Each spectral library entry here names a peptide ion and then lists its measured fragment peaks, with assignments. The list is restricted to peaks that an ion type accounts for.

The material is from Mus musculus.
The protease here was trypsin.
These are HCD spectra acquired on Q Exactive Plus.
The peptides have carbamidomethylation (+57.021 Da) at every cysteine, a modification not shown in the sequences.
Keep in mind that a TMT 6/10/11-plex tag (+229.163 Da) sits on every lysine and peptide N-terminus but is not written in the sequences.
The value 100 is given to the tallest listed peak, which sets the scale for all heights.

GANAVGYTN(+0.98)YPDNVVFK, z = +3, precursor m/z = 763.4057
120.080	6	immonium F
136.075	100	immonium Y
185.091	9	internal-PD-CO
193.096	8	internal-GY-CO
199.070	5	internal-TN(+0.98)-H2O
213.086	24	internal-PD
217.081	7	internal-TN(+0.98)
221.091	5	internal-GY
230.169	69	whole tag
265.117	4	internal-YT
287.190	5	b1
327.128	36	internal-PDN
358.227	7	b2
376.274	63	y1
426.196	19	internal-PDNV
472.270	18	b3
515.312	12	a4
523.342	66	y2
543.306	40	b4
614.380	8	a5
622.409	58	y3
642.374	31	b5
699.395	37	b6
721.476	9	y4
834.463	9	a7
862.456	15	b7
950.545	4	y6
963.504	9	b8
1047.597	16	y7
1078.530	17	b9
1241.591	7	b10
Reliability: 90%
Alternatives: GANAVGYTNYPDNVVFK picked at isotope +1 (confidence 5%)

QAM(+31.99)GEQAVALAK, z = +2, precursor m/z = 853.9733
230.169	100	whole tag
330.232	19	a1
358.227	43	b1
376.274	44	y1
401.269	4	y6 2+
429.264	18	b2
447.311	40	y2
560.394	22	y3
592.293	16	b3
631.431	33	y4
649.315	7	b4
730.497	10	y5
750.363	10	a5
778.355	23	b5
801.533	9	y6
844.971	6	p-H2O 2+
845.464	13	p-NH3 2+
878.416	8	a6
906.414	28	b6
912.570	3	y7-NH3
929.592	7	y7
949.455	4	a7
960.428	3	b7-NH3
977.450	34	b7
1048.522	5	a8
1076.518	29	b8
1115.656	3	y9
1116.660	4	y9 isotope
1147.555	22	b9
1260.640	14	b10
1278.689	4	y10
1331.680	6	b11
1349.717	11	y11
Reliability: 90%